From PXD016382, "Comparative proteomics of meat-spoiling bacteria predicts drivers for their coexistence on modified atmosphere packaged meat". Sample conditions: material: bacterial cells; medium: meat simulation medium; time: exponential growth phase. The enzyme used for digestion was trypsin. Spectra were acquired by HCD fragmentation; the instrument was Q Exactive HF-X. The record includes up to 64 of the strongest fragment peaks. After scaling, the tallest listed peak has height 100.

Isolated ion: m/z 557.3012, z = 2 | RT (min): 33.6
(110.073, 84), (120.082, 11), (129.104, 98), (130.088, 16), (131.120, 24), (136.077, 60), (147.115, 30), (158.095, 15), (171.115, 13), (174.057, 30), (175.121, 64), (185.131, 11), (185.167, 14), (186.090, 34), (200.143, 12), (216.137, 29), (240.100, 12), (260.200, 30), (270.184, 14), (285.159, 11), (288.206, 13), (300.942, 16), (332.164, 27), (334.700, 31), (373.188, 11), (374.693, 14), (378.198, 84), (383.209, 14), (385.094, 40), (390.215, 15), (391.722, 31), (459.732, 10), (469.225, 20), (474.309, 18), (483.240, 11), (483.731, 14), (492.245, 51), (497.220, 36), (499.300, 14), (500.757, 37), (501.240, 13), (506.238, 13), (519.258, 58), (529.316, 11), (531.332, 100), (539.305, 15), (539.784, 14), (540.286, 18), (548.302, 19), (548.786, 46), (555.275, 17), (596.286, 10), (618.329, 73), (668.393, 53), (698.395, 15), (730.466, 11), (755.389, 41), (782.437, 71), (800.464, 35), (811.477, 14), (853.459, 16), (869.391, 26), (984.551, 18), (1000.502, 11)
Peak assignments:
mz,ion
175.121,y1 +R
288.206,y2 +I
474.309,y4 +SV
531.332,y5 +G
668.393,y6 +H
334.700,y6++
782.437,y7 +N
391.722,y7++
1000.502,y8 +W[Dioxidation]
500.757,y8++
332.164,b2 +LW[Dioxidation]
158.095,y1-NH3
383.209,y7-NH3++
492.245,y8-NH3++
548.786,prec-NH3++
110.073,immonium H
Best candidate: LW[Dioxidation]NHGSVIR - fairly high
Modified residues: dioxidation on W2
Mass error: +13.6 ppm
Cleavages seen: 7 of 8
Protein match: Decarboxylating 6-phosphogluconate dehydrogenase (gnd, A0AB35G114)
Residues: 210-218
Observed mass: 1112.588 Da